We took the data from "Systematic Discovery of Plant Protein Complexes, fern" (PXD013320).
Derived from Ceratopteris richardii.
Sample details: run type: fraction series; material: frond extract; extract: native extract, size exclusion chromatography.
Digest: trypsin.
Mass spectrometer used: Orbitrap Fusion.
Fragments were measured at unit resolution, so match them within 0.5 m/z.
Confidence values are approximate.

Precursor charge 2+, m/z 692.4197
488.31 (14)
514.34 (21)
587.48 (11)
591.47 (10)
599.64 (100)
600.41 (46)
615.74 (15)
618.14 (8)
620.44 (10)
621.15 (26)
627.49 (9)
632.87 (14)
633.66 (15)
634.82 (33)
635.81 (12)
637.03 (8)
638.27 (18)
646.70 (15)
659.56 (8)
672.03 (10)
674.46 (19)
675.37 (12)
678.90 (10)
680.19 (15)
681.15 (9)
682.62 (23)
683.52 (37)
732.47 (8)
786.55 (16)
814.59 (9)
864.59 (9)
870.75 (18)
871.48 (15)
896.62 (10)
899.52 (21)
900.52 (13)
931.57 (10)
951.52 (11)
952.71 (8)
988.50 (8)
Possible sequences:
  VGNTLIQAVSLLR [probable]
Mods: none; Formula: C61H110N18O18; Share of listed intensity explained: 18%
Interpreted peaks:
488.31: y4
587.48: y5
683.52: parent-H2O++
786.55: y7
896.62: b9
899.52: y8
900.52: y8 iso1